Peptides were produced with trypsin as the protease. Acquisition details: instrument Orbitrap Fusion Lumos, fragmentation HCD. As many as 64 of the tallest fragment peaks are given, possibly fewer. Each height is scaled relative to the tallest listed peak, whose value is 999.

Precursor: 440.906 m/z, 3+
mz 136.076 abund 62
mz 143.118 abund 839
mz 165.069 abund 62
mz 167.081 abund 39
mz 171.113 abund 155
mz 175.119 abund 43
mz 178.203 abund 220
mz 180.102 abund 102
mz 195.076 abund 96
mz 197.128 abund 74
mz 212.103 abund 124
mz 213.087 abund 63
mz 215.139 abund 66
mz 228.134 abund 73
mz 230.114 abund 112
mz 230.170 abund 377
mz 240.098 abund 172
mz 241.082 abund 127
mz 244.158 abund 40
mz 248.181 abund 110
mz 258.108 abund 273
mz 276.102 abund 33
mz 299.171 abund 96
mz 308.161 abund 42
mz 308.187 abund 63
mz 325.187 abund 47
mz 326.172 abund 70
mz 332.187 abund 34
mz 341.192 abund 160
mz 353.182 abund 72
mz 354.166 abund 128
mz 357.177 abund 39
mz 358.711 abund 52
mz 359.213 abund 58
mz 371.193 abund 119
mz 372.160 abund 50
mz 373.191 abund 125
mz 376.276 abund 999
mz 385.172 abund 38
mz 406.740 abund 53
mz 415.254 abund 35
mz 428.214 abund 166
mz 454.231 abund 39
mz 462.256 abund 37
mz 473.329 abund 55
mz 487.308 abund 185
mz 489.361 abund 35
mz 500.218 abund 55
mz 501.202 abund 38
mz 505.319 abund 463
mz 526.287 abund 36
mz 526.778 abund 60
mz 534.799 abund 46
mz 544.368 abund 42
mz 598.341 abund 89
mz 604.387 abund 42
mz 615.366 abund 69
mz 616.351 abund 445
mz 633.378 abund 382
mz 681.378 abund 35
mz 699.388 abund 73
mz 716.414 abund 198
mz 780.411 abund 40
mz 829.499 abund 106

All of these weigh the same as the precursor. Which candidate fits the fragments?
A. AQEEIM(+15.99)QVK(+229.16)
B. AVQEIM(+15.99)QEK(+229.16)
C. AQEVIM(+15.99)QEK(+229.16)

B

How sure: 0.99
Marked peaks: y1 at 376.28, a2 at 143.12, y2 at 505.32, y3-NH3 at 616.35, y3 at 633.38, tag ion at 230.17, internal QE at 258.11, y4-CH4SO at 716.41, y2-H2O at 487.31, internal QE-H2O at 240.10, b4 at 428.21, b2 at 171.11, internal QEI at 371.19, internal QE-CO at 230.11, y5-CH4SO at 829.50, b3 at 299.17, internal VQ at 228.13, internal QEI-H2O at 353.18, y3-H2O at 615.37, y3-H2O++ at 308.19, y2-H2O++ at 244.16, y4 at 780.41, internal VQE at 357.18, internal M(+15.99)Q at 276.10